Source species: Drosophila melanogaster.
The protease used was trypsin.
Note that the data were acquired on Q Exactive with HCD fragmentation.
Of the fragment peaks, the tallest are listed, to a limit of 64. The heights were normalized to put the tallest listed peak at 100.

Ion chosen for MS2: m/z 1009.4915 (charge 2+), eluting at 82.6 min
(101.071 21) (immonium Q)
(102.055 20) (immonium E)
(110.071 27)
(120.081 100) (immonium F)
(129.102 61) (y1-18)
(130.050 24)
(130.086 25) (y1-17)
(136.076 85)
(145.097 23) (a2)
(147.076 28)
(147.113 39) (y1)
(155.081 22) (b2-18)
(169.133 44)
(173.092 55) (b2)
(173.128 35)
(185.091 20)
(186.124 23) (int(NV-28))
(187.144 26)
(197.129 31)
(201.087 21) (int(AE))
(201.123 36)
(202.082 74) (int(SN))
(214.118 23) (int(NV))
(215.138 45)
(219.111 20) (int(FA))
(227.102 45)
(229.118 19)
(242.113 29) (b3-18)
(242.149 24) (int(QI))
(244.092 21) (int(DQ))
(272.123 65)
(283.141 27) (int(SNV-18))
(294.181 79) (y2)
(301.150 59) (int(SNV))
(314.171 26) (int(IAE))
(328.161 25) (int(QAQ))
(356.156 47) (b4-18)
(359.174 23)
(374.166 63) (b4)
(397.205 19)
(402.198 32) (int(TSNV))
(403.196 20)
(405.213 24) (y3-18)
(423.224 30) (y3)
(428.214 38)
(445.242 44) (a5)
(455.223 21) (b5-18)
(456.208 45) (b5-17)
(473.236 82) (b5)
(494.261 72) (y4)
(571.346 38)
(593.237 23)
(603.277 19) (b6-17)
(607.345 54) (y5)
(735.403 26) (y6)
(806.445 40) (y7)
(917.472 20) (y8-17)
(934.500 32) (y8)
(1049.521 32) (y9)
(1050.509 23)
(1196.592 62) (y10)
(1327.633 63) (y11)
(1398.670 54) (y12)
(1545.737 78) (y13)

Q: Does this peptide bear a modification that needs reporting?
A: No, none.

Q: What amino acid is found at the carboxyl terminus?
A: Lysine, symbol K.

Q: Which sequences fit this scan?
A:
  ATSNVFAMFDQAQIAEFK: 99%

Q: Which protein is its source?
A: Myosin regulatory light chain sqh (sqh, P40423), residues 20 to 37.

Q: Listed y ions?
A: y1, y2, y3, y4, y5, y6, y7, y8, y9, y10, y11, y12 and y13.